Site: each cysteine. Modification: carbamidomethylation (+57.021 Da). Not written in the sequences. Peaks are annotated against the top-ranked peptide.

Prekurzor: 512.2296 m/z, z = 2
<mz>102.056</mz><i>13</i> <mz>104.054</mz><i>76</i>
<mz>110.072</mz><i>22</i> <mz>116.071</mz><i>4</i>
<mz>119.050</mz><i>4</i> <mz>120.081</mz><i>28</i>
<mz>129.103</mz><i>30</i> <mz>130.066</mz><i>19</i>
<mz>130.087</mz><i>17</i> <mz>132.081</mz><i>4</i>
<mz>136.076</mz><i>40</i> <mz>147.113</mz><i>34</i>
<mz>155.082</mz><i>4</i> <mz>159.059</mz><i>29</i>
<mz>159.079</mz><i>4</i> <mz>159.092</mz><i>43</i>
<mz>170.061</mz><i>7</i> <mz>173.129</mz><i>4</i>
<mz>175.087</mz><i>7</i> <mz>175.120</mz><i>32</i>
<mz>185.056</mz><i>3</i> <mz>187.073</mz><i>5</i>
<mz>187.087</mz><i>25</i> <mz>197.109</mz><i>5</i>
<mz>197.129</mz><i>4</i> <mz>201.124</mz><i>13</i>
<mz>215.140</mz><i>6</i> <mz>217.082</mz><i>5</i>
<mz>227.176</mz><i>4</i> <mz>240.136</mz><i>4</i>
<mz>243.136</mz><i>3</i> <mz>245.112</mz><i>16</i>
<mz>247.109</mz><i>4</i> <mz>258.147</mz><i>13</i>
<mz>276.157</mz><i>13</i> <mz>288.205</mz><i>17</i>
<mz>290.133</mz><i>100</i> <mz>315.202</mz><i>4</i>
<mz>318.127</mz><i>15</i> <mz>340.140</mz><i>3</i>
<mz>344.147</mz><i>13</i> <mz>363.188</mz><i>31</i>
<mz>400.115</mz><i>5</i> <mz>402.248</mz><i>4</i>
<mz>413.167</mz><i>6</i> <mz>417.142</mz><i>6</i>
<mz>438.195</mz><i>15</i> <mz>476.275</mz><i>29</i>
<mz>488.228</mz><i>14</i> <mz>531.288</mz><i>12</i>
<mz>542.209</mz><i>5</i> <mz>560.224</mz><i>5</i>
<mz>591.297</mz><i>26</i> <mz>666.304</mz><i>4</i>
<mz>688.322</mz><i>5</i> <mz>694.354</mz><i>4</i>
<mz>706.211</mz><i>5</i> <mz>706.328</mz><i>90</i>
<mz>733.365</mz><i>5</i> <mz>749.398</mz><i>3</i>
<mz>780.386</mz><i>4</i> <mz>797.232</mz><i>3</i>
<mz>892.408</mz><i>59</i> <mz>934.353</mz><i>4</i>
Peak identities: y1 +K = 147.113, y2 +E = 276.157, y3 +S = 363.188, y4 +L = 476.275, y5 +D = 591.297, y6 +N(deam) = 706.328, y7 +W = 892.408, b2 +MW = 318.127, y1-H2O = 129.103, y1-NH3 = 130.087, y2-H2O = 258.147, y6-H2O = 688.322, y7-NH3 2+ = 438.195, a2 = 290.133, LS-CO internal = 173.129, LS internal = 201.124, SE internal = 217.082, N(deam)DL internal = 344.147, WN(deam)D internal = 417.142, imm E = 102.056, imm M = 104.054, imm W = 159.092
Putative peptide: MWN(deam)DLSEK
Match probability: 0.99
Modified residues: deamidation on N3; Molecular formula: C44H66N10O16S; Precursor mass error: +6.6 ppm

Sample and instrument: The biological material was derived from Homo sapiens. Sample conditions: method: Q Exactive, LC-MS/MS. The proteins had been digested by trypsin. Spectra were acquired by HCD fragmentation.